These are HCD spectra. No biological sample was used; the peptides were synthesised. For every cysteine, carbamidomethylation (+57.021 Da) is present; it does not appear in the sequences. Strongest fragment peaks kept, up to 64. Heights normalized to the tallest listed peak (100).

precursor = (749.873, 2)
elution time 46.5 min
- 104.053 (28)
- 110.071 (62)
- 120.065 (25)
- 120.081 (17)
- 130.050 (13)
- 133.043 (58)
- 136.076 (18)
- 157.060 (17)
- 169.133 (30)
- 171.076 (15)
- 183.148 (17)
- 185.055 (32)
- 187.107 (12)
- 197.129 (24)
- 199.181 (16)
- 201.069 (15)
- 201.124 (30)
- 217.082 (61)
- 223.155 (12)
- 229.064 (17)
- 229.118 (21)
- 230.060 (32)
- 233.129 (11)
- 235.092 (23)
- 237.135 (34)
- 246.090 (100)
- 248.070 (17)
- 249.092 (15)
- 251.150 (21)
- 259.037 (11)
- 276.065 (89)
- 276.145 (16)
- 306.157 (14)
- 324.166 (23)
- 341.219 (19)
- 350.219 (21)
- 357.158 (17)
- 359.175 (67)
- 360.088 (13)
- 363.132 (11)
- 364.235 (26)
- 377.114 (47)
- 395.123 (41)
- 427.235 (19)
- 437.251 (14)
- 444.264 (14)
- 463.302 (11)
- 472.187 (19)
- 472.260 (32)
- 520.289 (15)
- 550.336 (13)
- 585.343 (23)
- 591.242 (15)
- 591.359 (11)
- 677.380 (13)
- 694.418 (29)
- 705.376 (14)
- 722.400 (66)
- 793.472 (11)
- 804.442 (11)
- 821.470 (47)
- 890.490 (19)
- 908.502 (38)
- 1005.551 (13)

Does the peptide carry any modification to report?
No, there is none to report.

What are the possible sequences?
MNLLLHVSPVCDT
ID confidence: near certain, 99%

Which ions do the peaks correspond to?
246.09 is b2; 276.07 is int. CD; 359.18 is b3; 722.40 is b6; 110.07 is Imm-H; 217.08 is y2-H2O; 133.04 is Imm-C(cam); 377.11 is y3-H2O; 821.47 is b7; 395.12 is y3; 908.50 is b8; 237.14 is int. HV; 472.26 is b4; 169.13 is int. PV-CO; 104.05 is Imm-M; 364.24 is int. LLH; 120.07 is y1; 197.13 is int. PV; 324.17 is int. HVS; 585.34 is b5; 235.09 is y2; 251.15 is int. LH; 350.22 is int. LHV; 472.19 is int. PVCD; 890.49 is b8-H2O; 341.22 is int. NLL; 357.16 is int. PVC; 248.07 is int. CD-CO; 229.06 is b2-NH3; 591.24 is y5; 306.16 is int. HVS-H2O; 437.25 is int. LHVS; 705.38 is b6-NH3; 444.26 is a4; 1005.55 is b9; 223.16 is int. LH-CO; 187.11 is int. VS; 463.30 is int. LLHV; 793.47 is a7; 804.44 is b7-NH3

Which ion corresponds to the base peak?
The ion at m/z 246.090 is b2, corresponding to the first 2 residues (MN), charge 1+.

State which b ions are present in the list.
b2, b3, b4, b5, b6, b7, b8 and b9.

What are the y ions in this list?
y1, y2, y3 and y5.

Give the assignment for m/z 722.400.
m/z 722.400 represents b6, namely the first 6 residues (MNLLLH), charge 1+.